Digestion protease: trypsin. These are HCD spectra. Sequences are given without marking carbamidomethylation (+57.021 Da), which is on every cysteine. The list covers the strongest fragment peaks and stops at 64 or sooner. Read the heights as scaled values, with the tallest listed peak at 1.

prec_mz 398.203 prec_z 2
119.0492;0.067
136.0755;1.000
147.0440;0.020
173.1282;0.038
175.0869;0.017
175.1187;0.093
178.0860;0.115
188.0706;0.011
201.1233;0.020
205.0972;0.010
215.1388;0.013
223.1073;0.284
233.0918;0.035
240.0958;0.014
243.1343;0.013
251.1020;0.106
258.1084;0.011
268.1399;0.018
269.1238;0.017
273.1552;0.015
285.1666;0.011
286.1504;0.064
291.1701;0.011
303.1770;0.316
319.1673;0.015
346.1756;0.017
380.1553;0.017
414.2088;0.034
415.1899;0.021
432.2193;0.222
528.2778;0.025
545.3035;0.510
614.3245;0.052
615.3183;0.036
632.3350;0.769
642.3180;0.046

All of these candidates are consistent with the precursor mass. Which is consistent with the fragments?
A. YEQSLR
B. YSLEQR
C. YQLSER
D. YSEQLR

B.

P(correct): 0.99
Fragment ions: {"136.08": "imm(Y)", "632.34": "y5", "545.30": "y4", "303.18": "y2", "223.11": "a2", "432.22": "y3", "251.10": "b2", "175.12": "y1", "286.15": "y2-NH3", "614.32": "y5-H2O", "173.13": "SL-CO internal", "233.09": "b2-H2O", "414.21": "y3-H2O", "528.28": "y4-NH3", "415.19": "y3-NH3", "201.12": "SL internal", "346.18": "b3-H2O", "273.16": "y4^2", "240.10": "EQ-H2O internal", "215.14": "LE-CO internal", "243.13": "LE internal", "258.11": "EQ internal", "285.17": "y2-H2O"}